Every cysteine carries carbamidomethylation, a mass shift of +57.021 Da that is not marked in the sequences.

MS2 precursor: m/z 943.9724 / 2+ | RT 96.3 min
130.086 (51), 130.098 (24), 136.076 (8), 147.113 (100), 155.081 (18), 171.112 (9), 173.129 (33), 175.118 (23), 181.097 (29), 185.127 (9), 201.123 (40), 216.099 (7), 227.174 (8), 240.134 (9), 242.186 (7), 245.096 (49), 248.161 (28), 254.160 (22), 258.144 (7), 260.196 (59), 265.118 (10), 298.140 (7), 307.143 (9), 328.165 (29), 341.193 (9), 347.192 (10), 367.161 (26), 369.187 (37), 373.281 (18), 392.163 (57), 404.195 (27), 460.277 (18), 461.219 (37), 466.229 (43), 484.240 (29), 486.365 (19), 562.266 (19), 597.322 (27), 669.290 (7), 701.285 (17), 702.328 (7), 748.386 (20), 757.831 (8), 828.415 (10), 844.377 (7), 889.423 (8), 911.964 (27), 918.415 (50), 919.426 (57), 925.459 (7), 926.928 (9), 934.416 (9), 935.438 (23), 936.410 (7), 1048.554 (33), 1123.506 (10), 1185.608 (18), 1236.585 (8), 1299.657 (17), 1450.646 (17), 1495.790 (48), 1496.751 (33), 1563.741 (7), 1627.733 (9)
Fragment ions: 147.113: y1 +K, 260.196: y2 +L, 373.281: y3 +L, 486.365: y4 +L, 1048.554: y10, 1185.608: y11 +H, 1299.657: y12 +N, 1495.790: y14 +PV, 748.386: y14++, 245.096: b2 +M[Oxidation]P, 392.163: b3 +F, 702.328: b6 +PVN, 701.285: b13++, 757.831: b14++ +L, 1627.733: b15 +L, 130.086: y1-NH3, 242.186: y2-H2O, 181.097: b2-CH4SO, 328.165: b3-CH4SO, 1563.741: b15-CH4SO, 911.964: precursor-CH4SO++, 935.438: precursor-NH3++
Candidate: M[Oxidation]PFPVNHGTSSDDLLLK, probability 99%
PTMs: oxidation on M1; Monoisotopic mass: 1885.9244 Da; Precursor mass error: +3.1 ppm; Bonds covered: 9 of 16; Order not shown by the fragments: M1-P2, P4-V5, G8-D13

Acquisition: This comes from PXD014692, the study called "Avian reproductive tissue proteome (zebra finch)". Organism of origin: Taeniopygia guttata. Sample conditions: run type: fraction series; extract: RIPA buffer protein extract, SDS-PAGE in-gel tryptic digest. Protein cleavage by trypsin. Mass spectrometer: Q Exactive. Fragmentation method: HCD.